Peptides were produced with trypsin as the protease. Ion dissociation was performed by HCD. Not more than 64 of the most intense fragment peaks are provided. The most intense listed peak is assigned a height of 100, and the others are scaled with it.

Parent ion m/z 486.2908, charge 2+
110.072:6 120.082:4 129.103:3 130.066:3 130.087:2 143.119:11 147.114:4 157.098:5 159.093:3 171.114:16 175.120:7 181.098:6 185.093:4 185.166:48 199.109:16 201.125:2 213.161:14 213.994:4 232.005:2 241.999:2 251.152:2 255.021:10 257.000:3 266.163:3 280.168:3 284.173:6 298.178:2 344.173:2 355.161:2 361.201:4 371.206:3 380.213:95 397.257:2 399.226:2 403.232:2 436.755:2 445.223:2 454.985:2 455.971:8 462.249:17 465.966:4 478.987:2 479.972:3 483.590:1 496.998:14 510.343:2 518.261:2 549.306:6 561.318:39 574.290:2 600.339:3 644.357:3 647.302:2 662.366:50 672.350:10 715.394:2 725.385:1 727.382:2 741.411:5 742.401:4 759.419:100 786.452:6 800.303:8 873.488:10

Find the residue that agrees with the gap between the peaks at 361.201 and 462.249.
Observed difference: 101.048. Matching residue: threonine (T). Residue mass: 101.048.

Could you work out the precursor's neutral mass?
It comes to 970.567 Da, via (m/z − 1.00728) × 2.

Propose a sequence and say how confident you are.
VLPTVTWR
Probability correct: 0.99
Close rivals: nothing close

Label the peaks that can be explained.
159.093 [Imm-W], 171.114 [int(PT-CO)], 175.120 [y1], 181.098 [int(PT-H2O)], 185.166 [a2], 199.109 [int(PT)], 201.125 [int(TV)], 213.161 [b2], 280.168 [int(PTV-H2O)], 298.178 [int(PTV)], 344.173 [y2-NH3], 361.201 [y2], 371.206 [y6-H2O 2+], 380.213 [y6 2+], 399.226 [int(PTVT)], 436.755 [y7 2+], 445.223 [y3-NH3], 462.249 [y3], 561.318 [y4], 644.357 [y5-H2O], 662.366 [y5], 741.411 [y6-H2O], 759.419 [y6]

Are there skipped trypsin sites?
No.

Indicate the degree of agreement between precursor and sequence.
The expected m/z is 486.2873, making the error +7.2 ppm.

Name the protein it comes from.
Interleukin-18 receptor accessory protein (IL18RAP, O95256), residues 533 to 540.

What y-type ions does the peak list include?
y1, y2, y3, y4, y5, y6 and y7.